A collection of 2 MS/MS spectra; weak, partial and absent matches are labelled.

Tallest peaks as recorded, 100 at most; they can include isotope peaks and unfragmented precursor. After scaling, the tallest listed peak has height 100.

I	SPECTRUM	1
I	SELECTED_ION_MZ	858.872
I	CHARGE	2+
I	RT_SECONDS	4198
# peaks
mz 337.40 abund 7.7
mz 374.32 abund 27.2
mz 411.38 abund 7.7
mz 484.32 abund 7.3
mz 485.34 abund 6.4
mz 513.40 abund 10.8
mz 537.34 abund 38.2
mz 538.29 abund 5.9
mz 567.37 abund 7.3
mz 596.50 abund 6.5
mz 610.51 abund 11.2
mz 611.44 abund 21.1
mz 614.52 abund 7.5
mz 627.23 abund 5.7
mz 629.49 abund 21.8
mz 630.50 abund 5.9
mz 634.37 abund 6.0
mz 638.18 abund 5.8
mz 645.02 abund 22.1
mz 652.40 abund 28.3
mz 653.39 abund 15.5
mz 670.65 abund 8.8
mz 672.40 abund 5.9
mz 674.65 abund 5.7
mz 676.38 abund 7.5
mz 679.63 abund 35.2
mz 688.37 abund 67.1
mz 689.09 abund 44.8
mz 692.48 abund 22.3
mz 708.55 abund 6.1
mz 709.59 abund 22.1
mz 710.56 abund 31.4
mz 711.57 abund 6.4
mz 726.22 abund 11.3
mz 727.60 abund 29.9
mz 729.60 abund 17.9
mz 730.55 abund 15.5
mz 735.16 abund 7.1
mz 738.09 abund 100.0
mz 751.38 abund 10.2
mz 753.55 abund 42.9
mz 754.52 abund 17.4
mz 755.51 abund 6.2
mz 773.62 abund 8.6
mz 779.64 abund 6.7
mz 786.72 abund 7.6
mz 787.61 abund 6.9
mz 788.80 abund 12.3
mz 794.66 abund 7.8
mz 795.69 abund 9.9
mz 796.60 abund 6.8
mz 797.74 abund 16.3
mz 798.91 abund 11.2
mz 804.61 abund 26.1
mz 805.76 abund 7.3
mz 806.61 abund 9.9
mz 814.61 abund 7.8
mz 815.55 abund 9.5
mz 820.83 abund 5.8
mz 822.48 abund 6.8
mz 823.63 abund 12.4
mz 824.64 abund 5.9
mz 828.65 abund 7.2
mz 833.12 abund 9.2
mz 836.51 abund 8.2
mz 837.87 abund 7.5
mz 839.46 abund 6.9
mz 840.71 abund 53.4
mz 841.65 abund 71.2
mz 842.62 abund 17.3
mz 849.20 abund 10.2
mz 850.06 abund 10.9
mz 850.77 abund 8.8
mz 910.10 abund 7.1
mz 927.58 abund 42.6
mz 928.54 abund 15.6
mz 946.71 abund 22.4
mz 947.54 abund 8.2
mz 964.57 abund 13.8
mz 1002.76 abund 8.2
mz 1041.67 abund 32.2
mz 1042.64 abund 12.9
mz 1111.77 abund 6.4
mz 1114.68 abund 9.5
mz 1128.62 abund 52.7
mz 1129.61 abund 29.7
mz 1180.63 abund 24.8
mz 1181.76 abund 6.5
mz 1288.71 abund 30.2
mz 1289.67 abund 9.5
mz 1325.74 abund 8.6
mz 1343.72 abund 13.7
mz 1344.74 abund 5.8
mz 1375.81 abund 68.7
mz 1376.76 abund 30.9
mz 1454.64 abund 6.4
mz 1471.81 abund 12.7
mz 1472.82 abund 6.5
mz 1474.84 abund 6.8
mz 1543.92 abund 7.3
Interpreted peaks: 374.32 -> y3 +QAR, 537.34 -> y4 +Y, 652.40 -> y5 +D, 753.55 -> y6 +T, 927.58 -> y7 +C[+71.0371], 1041.67 -> y8 +N, 1128.62 -> y9 +S, 1288.71 -> y10 +C[+57.0215], 645.02 -> y10 2+, 1375.81 -> y11 +S, 688.37 -> y11 2+, 1474.84 -> y12 +V, 738.09 -> y12 2+, 794.66 -> y13 2+ +L, 676.38 -> b6, 964.57 -> b8 +NC[+71.0371], 1180.63 -> b10 +TD, 1343.72 -> b11 +Y, 1471.81 -> b12 +Q, 634.37 -> y5-H2O, 411.38 -> b4-H2O, 773.62 -> b7-NH3, 1325.74 -> b11-H2O, 1454.64 -> b12-NH3, 850.06 -> precursor-H2O 2+, 538.29 -> y4 isotope, 653.39 -> y5 isotope, 754.52 -> y6 isotope, 928.54 -> y7 isotope, 1042.64 -> y8 isotope, 1129.61 -> y9 isotope, 1181.76 -> b10 isotope, 1289.67 -> y10 isotope, 1344.74 -> b11 isotope, 1376.76 -> y11 isotope, 1472.82 -> b12 isotope
Top hit: ELVSC[+57.0215]SNC[+71.0371]TDYQAR [fairly confident]
Calculated monoisotopic mass: 1715.7243 Da; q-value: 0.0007; Protein: Serine--tRNA ligase, cytoplasmic (SARS1, P49591); Protein positions: 391-404

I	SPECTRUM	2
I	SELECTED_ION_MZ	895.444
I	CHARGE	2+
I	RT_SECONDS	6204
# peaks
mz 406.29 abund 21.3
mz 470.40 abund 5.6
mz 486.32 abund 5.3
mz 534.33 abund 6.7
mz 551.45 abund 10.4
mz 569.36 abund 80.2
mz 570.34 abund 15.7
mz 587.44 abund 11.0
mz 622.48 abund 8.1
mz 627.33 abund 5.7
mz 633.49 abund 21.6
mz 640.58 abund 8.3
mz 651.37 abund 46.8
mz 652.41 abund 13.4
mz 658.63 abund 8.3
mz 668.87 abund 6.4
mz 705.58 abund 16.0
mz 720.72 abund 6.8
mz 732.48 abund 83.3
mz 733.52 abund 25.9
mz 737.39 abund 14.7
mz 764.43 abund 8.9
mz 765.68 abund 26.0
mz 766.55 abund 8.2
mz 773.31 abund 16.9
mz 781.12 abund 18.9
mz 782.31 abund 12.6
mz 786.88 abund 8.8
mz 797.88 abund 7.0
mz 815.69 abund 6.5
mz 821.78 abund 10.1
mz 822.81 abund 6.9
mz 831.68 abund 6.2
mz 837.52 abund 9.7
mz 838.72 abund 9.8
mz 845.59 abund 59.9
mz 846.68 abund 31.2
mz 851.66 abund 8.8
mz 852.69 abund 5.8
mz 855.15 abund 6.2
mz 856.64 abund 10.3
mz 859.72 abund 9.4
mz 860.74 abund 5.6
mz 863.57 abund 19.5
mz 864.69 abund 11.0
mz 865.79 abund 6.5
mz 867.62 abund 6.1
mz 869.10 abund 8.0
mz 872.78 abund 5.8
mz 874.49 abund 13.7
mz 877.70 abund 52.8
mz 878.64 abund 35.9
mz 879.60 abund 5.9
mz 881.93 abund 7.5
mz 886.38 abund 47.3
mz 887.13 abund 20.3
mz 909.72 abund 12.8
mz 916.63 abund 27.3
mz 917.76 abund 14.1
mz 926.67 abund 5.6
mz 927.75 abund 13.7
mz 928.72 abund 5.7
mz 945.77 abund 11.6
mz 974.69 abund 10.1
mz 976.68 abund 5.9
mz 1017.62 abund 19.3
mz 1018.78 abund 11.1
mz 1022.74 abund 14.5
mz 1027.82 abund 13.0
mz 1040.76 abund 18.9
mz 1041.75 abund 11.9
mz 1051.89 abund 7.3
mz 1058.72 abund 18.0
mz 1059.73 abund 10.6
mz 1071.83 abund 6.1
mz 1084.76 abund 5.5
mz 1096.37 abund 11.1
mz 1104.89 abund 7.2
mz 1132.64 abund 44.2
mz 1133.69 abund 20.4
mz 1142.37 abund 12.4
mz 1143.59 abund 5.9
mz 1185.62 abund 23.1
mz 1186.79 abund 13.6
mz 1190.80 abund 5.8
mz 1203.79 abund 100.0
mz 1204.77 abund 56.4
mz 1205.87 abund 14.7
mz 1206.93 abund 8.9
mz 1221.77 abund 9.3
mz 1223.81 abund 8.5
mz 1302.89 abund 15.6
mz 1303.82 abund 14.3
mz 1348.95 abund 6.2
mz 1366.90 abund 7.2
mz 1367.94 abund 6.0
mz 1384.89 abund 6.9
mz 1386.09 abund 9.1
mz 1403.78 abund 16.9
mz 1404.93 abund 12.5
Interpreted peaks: 845.59 -> y6, 916.63 -> y7 +A, 1017.62 -> y8 +T, 1132.64 -> y9 +D, 1203.79 -> y10 +A, 1302.89 -> y11 +V, 1403.78 -> y12 +T, 587.44 -> b6, 658.63 -> b7 +A, 945.77 -> b10 +DTA, 470.40 -> b5-H2O, 640.58 -> b7-H2O, 856.64 -> b9-H2O, 886.38 -> precursor-H2O 2+, 846.68 -> y6 isotope, 917.76 -> y7 isotope, 1018.78 -> y8 isotope, 1133.69 -> y9 isotope, 1204.77 -> y10 isotope, 1303.82 -> y11 isotope, 1404.93 -> y12 isotope
Top hit: LSSVTVADTAVYYC[+71.0371]AR [doubtful] / LSSVTAVDTAVYYC[+71.0371]AR [doubtful]
The order of two neighbouring residues is in doubt.

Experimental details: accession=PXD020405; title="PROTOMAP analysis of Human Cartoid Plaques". The biological source of the sample is Homo sapiens. Peptides were produced with trypsin as the protease. Fragmentation technique: CID. The fragment scans are low resolution (about ±0.5 m/z).